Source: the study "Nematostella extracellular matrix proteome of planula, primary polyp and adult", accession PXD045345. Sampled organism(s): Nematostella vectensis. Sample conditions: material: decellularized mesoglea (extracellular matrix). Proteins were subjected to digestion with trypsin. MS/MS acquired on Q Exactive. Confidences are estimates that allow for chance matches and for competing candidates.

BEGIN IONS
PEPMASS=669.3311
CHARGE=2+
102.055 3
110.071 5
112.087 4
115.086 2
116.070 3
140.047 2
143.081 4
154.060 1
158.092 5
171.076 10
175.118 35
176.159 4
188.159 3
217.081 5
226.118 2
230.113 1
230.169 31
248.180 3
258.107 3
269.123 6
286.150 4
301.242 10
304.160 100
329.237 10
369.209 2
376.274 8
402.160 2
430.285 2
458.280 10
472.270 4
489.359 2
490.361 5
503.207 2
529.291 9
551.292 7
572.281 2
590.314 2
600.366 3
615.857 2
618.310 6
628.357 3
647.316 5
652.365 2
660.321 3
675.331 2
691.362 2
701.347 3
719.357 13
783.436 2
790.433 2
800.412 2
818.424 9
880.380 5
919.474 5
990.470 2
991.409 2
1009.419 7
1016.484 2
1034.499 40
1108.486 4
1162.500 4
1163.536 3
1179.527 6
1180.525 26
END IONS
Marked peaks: 175.118: y1, 304.160: y2, 880.380: y7, 1009.419: y8, 329.237: b1, 458.280: b2, 618.310: b3, 719.357: b4, 818.424: b5, 919.474: b6, 1034.499: b7, 1163.536: b8, 158.092: y1-NH3, 286.150: y2-H2O, 402.160: y3-NH3, 503.207: y4-NH3, 991.409: y8-H2O, 701.347: b4-H2O, 800.412: b5-H2O, 1016.484: b7-H2O, 301.242: a1, 430.285: a2, 590.314: a3, 691.362: a4, 790.433: a5, 660.321: parent-H2O(2+), 217.081: internal-TD, 102.055: Imm-E, 112.087: Imm-R-NH3, 230.169: intact tag
Best candidate: (+229.16)-VEC(+57.02)TVTDER, 99%
Modifications: a TMT 6/10/11-plex tag on the N-terminus and carbamidomethylation on C3; Chemical formula: C51[13C]4H93N14[15N]O21S; Theoretical neutral mass: 1336.6496 Da; Matched intensity: 69%; Bond coverage: 8 of 8; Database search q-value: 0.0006; Source protein: Uncharacterized protein (NEMVEDRAFT_v1g241554, A7RYG1); Location: 41-49; Taxon: Nematostella vectensis; Observed mass: 1336.648 Da; Residues the ladder does not order: none